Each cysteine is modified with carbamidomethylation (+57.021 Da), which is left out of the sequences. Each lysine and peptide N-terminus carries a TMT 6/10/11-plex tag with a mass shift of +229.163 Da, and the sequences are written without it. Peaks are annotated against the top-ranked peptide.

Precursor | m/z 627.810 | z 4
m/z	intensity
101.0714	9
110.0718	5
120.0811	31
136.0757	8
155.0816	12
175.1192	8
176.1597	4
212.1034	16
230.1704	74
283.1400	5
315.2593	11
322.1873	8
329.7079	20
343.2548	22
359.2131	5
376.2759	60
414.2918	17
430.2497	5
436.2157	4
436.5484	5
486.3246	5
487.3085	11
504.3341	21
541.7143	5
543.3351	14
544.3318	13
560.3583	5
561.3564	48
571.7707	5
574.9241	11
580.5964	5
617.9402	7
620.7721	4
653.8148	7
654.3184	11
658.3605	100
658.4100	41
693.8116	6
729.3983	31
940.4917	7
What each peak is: y1 +K 376.2759 | y2 +Q 504.3341 | y3 +G 561.3564 | y4 +P 658.4100 | y4++ 329.7079 | b1 +L 343.2548 | b2 +A 414.2918 | b3 +E 543.3351 | b4 +D 658.3605 | b5 +A 729.3983 | b7 +PN 940.4917 | y2-H2O 486.3246 | y2-NH3 487.3085 | y3-NH3 544.3318 | a1 315.2593 | GP internal 155.0816 | PN internal 212.1034 | APN internal 283.1400 | Q immonium 101.0714 | F immonium 120.0811 | whole tag 230.1704
Proposed sequence: LAEDAPNFDGPAAEGQPGQK plus a potassium ion in place of a proton (+37.956 Da), site not determined
Match probability: 90%
Close rivals: none close

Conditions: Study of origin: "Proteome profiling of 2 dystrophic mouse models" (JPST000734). The sample comes from Mus musculus. Experimental condition: strain: C57BL/6 background; material: tibialis anterior muscle; health: mixed: healthy and Duchenne muscular dystrophy models; time: 80 weeks of age; multiplexed genotypes: wild type, mdx, mdx52 (3 mice each); fraction: IEF fraction 12. The protease here was trypsin. Tandem mass spectra were obtained on Q Exactive by means of HCD fragmentation.